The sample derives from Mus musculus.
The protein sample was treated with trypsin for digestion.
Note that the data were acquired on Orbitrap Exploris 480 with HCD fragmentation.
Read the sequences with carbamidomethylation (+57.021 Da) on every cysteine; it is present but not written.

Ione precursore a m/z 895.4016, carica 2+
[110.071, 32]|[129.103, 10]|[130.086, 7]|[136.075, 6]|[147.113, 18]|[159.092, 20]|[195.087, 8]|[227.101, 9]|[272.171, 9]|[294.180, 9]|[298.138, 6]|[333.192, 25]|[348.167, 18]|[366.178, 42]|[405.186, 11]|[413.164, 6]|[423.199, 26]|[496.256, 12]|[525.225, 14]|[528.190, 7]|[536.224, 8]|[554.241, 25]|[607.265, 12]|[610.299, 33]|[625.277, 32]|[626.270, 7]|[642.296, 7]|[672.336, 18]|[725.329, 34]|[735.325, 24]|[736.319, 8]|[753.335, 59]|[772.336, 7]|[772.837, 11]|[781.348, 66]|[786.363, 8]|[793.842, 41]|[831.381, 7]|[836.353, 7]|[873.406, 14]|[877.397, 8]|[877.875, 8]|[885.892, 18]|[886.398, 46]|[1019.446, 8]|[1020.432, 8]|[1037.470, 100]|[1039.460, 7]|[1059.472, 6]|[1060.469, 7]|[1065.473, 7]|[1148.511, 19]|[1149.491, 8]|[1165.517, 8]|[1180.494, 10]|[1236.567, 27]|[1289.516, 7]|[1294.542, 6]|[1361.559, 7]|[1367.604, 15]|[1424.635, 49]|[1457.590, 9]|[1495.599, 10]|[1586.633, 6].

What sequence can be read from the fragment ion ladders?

Precursor m/z = 895.4016, charge = 2+, neutral mass = 1788.789 Da.

Reading the y ions from the C-terminus, with water plus a proton (19.018) as the start:
y1 147.113: +128.095 = K
y2 333.192: +186.079 = W
y3 496.256: +163.064 = Y
y4 610.299: +114.043 = N
y5 725.329: +115.030 = tentatively D
y ion 1037.470: +312.141 = a gap (residues unknown)
y ion 1165.517: +128.047 = Q
y ion 1236.567: +71.050 = A
y ion 1367.604: +131.037 = M
y ion 1424.635: +57.031 = G
The whole peptide (MH+) lies 365.16 above the last y ion, matching a gap (residues unknown)

b series, N-terminal end first, starting from the mass of a proton (1.007):
b ion 366.178: +365.171 = a gap (residues unknown)
b ion 423.199: +57.021 = G
b ion 554.241: +131.042 = M
b ion 625.277: +71.036 = A
b ion 753.335: +128.058 = Q
b ion 1065.473: +312.138 = a gap (residues unknown)
b ion 1294.542: +229.069 = tentatively D + N, order unknown
MH+ less water exceeds the last b ion by 477.24, corresponding to a gap (residues unknown)

Sequence with mass gaps: [365.171]GMAQ[312.138][115.030]NYWK.

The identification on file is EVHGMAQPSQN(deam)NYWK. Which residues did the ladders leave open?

365.171: EVH, 365.170 by calculation
312.138: PSQ, 312.143 by calculation
115.030: N(deam), 115.027 by calculation
The peptide's calculated mass is 1788.789 Da.

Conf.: near certain
Annotation: y1 +K (147.113); y2 +W (333.192); y3 +Y (496.256); y4 +N (610.299); y5 +N(deam) (725.329); y8 +PSQ (1037.470); y9 +Q (1165.517); y10 +A (1236.567); y11 +M (1367.604); y12 +G (1424.635); y13²⁺ +H (781.348); b3 +EVH (366.178); b4 +G (423.199); b5 +M (554.241); b6 +A (625.277); b7 +Q (753.335); b10 +PSQ (1065.473); b12 +N(deam)N (1294.542); y1-H2O (129.103); y1-NH3 (130.086); y6-NH3 (836.353); y9-NH3 (1148.511); y13-H2O²⁺ (772.336); y13-NH3²⁺ (772.837); b3-H2O (348.167); b4-H2O (405.186); b5-H2O (536.224); b6-H2O (607.265); b7-H2O (735.325); p-H2O²⁺ (886.398); internal HG (195.087); H immonium (110.071); Y immonium (136.075); W immonium (159.092)